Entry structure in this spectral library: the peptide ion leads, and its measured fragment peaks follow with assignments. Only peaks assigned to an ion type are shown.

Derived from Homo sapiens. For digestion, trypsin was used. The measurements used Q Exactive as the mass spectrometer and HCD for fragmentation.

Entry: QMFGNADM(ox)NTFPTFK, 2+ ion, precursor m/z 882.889
101.071 44 a1+
120.081 465 Imm-F
129.102 96 y1-H2O+
130.086 63 y1-NH3+
147.113 118 y1+
171.113 37 internal PT-CO
181.097 48 internal PT-H2O
199.108 43 internal PT
205.097 32 internal FG
232.111 205 a2+
242.095 90 b2-H2O+
243.080 39 b2-NH3+
260.106 175 b2+
276.170 41 y2-H2O+
294.181 223 y2+
319.140 121 internal FGN
328.165 63 internal TFP-H2O
346.176 41 internal TFP
389.163 45 b3-H2O+
390.147 109 b3-NH3+
395.228 98 y3+
407.174 96 b3+
447.168 43 b4-NH3+
474.271 145 y4-H2O+
492.281 999 y4+
560.228 36 b5-H2O+
561.211 54 b5-NH3+
621.340 28 y5-H2O+
632.248 130 b6-NH3+
639.349 196 y5+
740.397 86 y6+
746.290 52 b7-H2O+
747.277 32 b7-NH3+
854.440 106 y7+
873.880 88 prec-H2O++
937.476 88 y8-CH4SO+
1001.474 92 y8+
1052.503 119 y9-CH4SO+
1108.413 32 b10-H2O+
1116.500 145 y9+
1123.540 87 y10-CH4SO+
1187.538 110 y10+
1255.483 51 b11-H2O+
1294.604 131 y12-CH4SO+
1301.580 43 y11+
1358.602 122 y12+
1441.671 120 y13-CH4SO+
1505.671 96 y13+
Reliability: 99%

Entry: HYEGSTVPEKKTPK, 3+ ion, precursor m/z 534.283
102.055 90 Imm-E
110.071 448 Imm-H
129.102 903 y1-H2O+
130.086 168 y1-NH3+
136.075 56 Imm-Y
147.112 260 y1+
199.107 139 internal TP
226.154 88 y2-H2O+
227.102 166 internal PE
244.165 221 y2+
273.134 209 a2+
301.129 355 b2+
329.133 70 b6-H2O++
345.213 127 y3+
355.196 145 internal PEK
405.247 286 y7-H2O++
412.158 91 b3-H2O+
414.252 647 y7++
455.296 57 y4-H2O+
473.306 67 y4+
483.291 156 internal PEKK
487.192 98 b4+
528.611 61 prec-NH3+++
556.213 209 b5-H2O+
574.223 116 b5+
584.339 337 internal PEKKT
601.401 165 y5+
647.276 82 a6+
657.260 700 b6-H2O+
675.271 593 b6+
730.442 155 y6+
746.345 110 a7+
756.329 185 b7-H2O+
774.339 209 b7+
809.484 136 y7-H2O+
827.496 999 y7+
Reliability: 99%

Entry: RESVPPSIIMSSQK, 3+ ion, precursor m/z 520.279
101.071 235 Imm-Q
102.055 258 Imm-E
129.102 771 y1-H2O+
130.086 235 y1-NH3+
147.113 382 y1+
258.144 115 y2-NH3+
285.154 120 b5++
362.203 169 y3+
444.257 318 a4+
449.235 254 y4+
472.250 999 b4+
544.291 130 y10++
580.274 542 y5+
693.358 443 y6+
725.394 118 a7+
735.375 380 b7-H2O+
753.385 341 b7+
806.442 98 y7+
838.474 164 a8+
866.468 334 b8+
893.472 121 y8+
990.526 186 y9+
Reliability: 99%